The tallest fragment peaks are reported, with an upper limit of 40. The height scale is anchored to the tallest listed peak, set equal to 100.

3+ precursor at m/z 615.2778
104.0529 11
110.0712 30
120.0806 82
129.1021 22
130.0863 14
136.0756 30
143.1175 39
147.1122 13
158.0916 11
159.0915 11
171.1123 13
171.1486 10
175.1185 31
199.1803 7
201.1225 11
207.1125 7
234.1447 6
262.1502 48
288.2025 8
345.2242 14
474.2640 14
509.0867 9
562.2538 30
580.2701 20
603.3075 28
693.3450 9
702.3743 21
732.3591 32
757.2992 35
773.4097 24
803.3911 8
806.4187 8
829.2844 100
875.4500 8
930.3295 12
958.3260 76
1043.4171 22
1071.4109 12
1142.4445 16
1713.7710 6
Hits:
  MSVNPFDEIAVEEAVR and a calcium ion in place of two protons (+37.947 Da), position not fixed by the fragments | high, 90%
Measured neutral mass: 1842.812 Da
Fragment assignments: 175.1185 y(1), 345.2242 y(3), 474.2640 y(4), 603.3075 y(5), 702.3743 y(6), 773.4097 y(7), 829.2844 b(7), 958.3260 b(8), 1071.4109 b(9), 1142.4445 b(10), 158.0916 y(1)-17, 930.3295 a(8), 1043.4171 a(9), 143.1175 AV-28 internal, 171.1123 AV internal, 104.0529 M immonium, 120.0806 F immonium

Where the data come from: The digestion used trypsin. Instrument: Q Exactive. The software merged each recognised isotope cluster into one peak at charge 1.